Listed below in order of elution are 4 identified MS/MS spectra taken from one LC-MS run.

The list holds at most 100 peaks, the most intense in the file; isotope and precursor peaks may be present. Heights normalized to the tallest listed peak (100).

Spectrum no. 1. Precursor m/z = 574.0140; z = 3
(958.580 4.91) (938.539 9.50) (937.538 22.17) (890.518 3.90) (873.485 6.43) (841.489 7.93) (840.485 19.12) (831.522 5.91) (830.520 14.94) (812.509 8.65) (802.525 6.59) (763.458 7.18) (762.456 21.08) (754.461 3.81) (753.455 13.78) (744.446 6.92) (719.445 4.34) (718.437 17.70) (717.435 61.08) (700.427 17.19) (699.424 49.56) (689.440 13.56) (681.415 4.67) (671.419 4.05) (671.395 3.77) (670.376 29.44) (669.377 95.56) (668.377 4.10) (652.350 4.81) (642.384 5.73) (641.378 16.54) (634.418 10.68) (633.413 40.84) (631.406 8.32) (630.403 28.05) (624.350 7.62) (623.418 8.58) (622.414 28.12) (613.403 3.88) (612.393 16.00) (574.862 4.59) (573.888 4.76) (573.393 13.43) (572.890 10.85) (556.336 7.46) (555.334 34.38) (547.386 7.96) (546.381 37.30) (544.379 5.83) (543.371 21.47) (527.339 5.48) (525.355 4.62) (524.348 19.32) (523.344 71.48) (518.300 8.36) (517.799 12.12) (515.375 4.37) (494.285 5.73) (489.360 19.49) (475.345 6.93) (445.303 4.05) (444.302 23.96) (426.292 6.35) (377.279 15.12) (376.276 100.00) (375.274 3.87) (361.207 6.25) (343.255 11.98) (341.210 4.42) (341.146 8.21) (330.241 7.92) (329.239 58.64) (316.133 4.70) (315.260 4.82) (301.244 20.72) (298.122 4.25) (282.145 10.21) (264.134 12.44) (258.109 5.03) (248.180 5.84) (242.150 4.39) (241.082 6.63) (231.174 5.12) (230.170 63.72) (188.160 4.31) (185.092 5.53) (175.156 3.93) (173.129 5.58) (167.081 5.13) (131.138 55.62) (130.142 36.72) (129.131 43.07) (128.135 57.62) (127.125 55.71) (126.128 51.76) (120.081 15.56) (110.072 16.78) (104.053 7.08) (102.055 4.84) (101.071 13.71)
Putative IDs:
1. [+229.1629]-LTVSSLQESGLK[+229.1629] | 99%
Modifications: a TMT 6/10/11-plex tag on the N-terminus and a TMT 6/10/11-plex tag on K12
Chemical formula: C70[13C]8H136N16[15N]2O24
Matched intensity: 58%
Peaks accounted for: Imm-Q at 101.071, Imm-E at 102.055, reporter ion at 126.128, reporter ion at 127.125, reporter ion at 128.135, reporter ion at 129.131, reporter ion at 130.142, reporter ion at 131.138, tag ion at 230.170, tag ion iso1 at 231.174, a1 at 315.260, b1 at 343.255, y1 at 376.276, y1 iso1 at 377.279, b2-H2O at 426.292, b2 at 444.302, b2 iso1 at 445.303, y2 at 489.360, a3 at 515.375, b3 at 543.371, b3 iso1 at 544.379, y3 at 546.381, y3 iso1 at 547.386, b4-H2O at 612.393, b4 at 630.403, b4 iso1 at 631.406, y4 at 633.413, y4 iso1 at 634.418, a5 at 689.440, b5-H2O at 699.424, b5-H2O iso1 at 700.427, b5 at 717.435, b5 iso1 at 718.437, b5 iso2 at 719.445, y5-H2O at 744.446, y5 at 762.456, y5 iso1 at 763.458, a6 at 802.525, b6-H2O at 812.509, b6 at 830.520, b6 iso1 at 831.522, y6-NH3 at 873.485, y6 at 890.518, b7 at 958.580

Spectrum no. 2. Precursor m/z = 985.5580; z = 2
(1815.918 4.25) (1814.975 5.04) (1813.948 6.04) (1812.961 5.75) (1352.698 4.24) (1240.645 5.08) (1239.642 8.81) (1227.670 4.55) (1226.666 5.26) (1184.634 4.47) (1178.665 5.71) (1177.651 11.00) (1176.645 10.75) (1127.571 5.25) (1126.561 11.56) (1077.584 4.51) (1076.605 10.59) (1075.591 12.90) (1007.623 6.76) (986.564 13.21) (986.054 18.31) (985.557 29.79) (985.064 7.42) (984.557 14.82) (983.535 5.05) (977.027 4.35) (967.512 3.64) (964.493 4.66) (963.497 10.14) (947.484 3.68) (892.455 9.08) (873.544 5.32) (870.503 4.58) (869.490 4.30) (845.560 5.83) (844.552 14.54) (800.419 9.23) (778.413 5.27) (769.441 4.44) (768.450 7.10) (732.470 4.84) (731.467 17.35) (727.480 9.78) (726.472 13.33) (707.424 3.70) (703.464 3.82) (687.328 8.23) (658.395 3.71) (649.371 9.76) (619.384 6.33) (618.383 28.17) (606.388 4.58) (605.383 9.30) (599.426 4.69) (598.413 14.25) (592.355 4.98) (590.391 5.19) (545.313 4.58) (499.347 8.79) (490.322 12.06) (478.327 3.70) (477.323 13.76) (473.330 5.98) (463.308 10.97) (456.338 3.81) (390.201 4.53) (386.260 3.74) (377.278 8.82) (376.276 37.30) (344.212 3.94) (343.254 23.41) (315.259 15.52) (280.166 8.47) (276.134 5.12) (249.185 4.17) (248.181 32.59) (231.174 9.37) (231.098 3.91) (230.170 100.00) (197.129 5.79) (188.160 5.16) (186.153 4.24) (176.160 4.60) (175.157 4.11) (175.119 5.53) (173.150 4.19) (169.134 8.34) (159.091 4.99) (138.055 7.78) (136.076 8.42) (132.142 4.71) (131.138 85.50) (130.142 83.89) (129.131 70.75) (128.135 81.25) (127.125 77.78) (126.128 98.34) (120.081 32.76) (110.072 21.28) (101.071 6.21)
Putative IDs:
1. [+229.1629]-IFQILYANEGESK[+229.1629] | 99%
Modifications: a TMT 6/10/11-plex tag on the N-terminus and a TMT 6/10/11-plex tag on K13
Chemical formula: C85[13C]8H146N18[15N]2O26
Matched intensity: 70%
Peaks accounted for: Imm-Q at 101.071, Imm-F at 120.081, reporter ion at 126.128, reporter ion at 127.125, reporter ion at 128.135, reporter ion at 129.131, reporter ion at 130.142, reporter ion at 131.138, reporter ion iso1 at 132.142, Imm-Y at 136.076, tag ion at 230.170, tag ion iso1 at 231.174, a1 at 315.259, b1 at 343.254, y1 at 376.276, y1 iso1 at 377.278, y2 at 463.308, b2 at 490.322, a3 at 590.391, y3 at 592.355, b3 at 618.383, b3 iso1 at 619.384, y4 at 649.371, b4 at 731.467, b4 iso1 at 732.470, y5 at 778.413, b5 at 844.552, b5 iso1 at 845.560, y6 at 892.455, y7 at 963.497, y7 iso1 at 964.493, parent++ at 985.557, parent++ iso1 at 986.054, parent++ iso2 at 986.564, b6 at 1007.623, y8 at 1126.561, y8 iso1 at 1127.571, y9 at 1239.642, y9 iso1 at 1240.645

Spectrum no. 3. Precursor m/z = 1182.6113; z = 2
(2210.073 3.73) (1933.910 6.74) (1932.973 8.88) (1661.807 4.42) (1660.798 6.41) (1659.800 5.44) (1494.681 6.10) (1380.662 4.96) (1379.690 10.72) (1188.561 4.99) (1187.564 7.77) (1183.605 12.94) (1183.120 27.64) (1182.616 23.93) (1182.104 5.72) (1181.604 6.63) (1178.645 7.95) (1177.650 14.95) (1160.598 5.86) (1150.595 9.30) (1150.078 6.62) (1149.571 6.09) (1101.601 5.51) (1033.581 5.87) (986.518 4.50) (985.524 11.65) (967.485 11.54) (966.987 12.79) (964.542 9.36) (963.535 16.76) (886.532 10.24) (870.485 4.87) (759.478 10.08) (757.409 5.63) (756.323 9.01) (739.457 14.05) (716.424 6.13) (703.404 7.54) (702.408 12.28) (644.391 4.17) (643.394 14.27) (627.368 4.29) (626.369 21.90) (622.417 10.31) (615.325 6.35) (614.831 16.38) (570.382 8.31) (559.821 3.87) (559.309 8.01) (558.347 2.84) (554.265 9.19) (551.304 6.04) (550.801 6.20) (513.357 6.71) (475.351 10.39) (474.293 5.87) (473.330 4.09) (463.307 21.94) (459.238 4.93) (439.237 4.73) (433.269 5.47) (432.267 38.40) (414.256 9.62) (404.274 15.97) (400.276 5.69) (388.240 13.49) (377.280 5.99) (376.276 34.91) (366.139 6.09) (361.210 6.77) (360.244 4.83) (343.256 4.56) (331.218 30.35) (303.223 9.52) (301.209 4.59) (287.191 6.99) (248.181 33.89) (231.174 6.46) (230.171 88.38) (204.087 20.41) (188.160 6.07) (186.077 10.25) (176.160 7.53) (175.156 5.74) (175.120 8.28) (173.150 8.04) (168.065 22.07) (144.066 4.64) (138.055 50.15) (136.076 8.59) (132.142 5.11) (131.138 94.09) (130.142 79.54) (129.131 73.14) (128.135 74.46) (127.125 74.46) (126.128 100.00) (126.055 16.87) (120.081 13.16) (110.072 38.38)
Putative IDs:
1. [+229.1629]-TTPPMLDSDGSFFLYSK[+229.1629] | 99%
Modifications: a TMT 6/10/11-plex tag on the N-terminus and a TMT 6/10/11-plex tag on K17
Chemical formula: C103[13C]8H168N20[15N]2O32S
Matched intensity: 64%
Peaks accounted for: Imm-F at 120.081, reporter ion at 126.128, reporter ion at 127.125, reporter ion at 128.135, reporter ion at 129.131, reporter ion at 130.142, reporter ion at 131.138, reporter ion iso1 at 132.142, Imm-Y at 136.076, tag ion at 230.171, tag ion iso1 at 231.174, a1 at 303.223, b1 at 331.218, y1 at 376.276, y1 iso1 at 377.280, a2 at 404.274, b2-H2O at 414.256, b2 at 432.267, b2 iso1 at 433.269, internal PPML at 439.237, y2 at 463.307, internal PPMLD at 554.265, b4 at 626.369, b4 iso1 at 627.368, y4 at 739.457, b5 at 757.409, b6 at 870.485, y5 at 886.532, y15++ at 966.987, y15++ iso1 at 967.485, b7 at 985.524, y6 at 1033.581, y8-NH3 at 1160.598, y8 at 1177.650, y8 iso1 at 1178.645, parent++ at 1182.616, parent++ iso1 at 1183.120, b9 at 1187.564, b9 iso1 at 1188.561, y10 at 1379.690, y15 at 1932.973

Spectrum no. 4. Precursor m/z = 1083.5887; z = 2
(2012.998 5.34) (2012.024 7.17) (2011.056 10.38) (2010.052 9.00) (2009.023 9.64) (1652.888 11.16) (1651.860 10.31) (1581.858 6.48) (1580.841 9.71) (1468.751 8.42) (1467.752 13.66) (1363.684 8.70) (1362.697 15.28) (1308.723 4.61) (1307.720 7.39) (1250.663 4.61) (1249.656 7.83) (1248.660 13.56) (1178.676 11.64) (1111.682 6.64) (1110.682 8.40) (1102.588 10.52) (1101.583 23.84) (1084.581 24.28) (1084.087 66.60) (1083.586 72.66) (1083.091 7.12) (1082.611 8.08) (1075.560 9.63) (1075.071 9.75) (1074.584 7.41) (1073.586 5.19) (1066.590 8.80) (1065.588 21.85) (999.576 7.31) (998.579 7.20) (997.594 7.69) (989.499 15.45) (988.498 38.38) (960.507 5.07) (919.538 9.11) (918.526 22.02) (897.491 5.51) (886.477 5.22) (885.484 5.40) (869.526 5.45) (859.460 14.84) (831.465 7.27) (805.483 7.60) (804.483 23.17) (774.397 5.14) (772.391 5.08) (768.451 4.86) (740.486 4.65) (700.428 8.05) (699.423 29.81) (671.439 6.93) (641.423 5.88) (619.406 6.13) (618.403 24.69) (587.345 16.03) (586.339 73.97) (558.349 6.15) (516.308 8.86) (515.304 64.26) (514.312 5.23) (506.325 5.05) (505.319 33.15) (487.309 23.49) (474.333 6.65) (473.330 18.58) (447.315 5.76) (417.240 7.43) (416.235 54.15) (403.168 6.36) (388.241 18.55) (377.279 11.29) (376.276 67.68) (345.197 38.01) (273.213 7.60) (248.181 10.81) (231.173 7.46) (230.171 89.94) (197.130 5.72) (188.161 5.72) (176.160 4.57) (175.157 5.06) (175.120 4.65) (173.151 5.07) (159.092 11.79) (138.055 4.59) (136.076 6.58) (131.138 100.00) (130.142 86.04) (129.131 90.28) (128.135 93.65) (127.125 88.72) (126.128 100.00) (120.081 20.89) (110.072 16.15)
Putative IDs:
1. [+229.1629]-DAVALC[+57.0215]ELFNWLEK[+229.1629] | 99%
Modifications: a TMT 6/10/11-plex tag on the N-terminus, carbamidomethylation on C6 and a TMT 6/10/11-plex tag on K14
Chemical formula: C94[13C]8H158N20[15N]2O27S
Matched intensity: 85%
Peaks accounted for: Imm-F at 120.081, reporter ion at 126.128, reporter ion at 127.125, reporter ion at 128.135, reporter ion at 129.131, reporter ion at 130.142, reporter ion at 131.138, Imm-W at 159.092, tag ion at 230.171, tag ion iso1 at 231.173, b1 at 345.197, y1 at 376.276, y1 iso1 at 377.279, a2 at 388.241, internal LC[+57.0215]E at 403.168, b2 at 416.235, b2 iso1 at 417.240, a3 at 487.309, y2 at 505.319, y2 iso1 at 506.325, b3 at 515.304, b3 iso1 at 516.308, a4 at 558.349, b4 at 586.339, b4 iso1 at 587.345, y3 at 618.403, y3 iso1 at 619.406, b5 at 699.423, b5 iso1 at 700.428, y4 at 804.483, y4 iso1 at 805.483, a6 at 831.465, b6 at 859.460, y5 at 918.526, a7 at 960.507, b7 at 988.498, b7 iso1 at 989.499, y6 at 1065.588, y6 iso1 at 1066.590, a8 at 1073.586, parent-H2O++ at 1074.584, parent-NH3++ at 1075.071, parent++ at 1083.586, parent++ iso1 at 1084.087, parent++ iso2 at 1084.581, b8 at 1101.583, b8 iso1 at 1102.588, y7 at 1178.676, b9 at 1248.660, b9 iso1 at 1249.656, b9 iso2 at 1250.663, y8 at 1307.720, y8 iso1 at 1308.723, b10 at 1362.697, y9 at 1467.752, y9 iso1 at 1468.751, y10 at 1580.841, y11 at 1651.860

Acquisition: This one is from Homo sapiens. Digestion was done with trypsin. The instrument in this experiment was Q Exactive; ions were fragmented by HCD.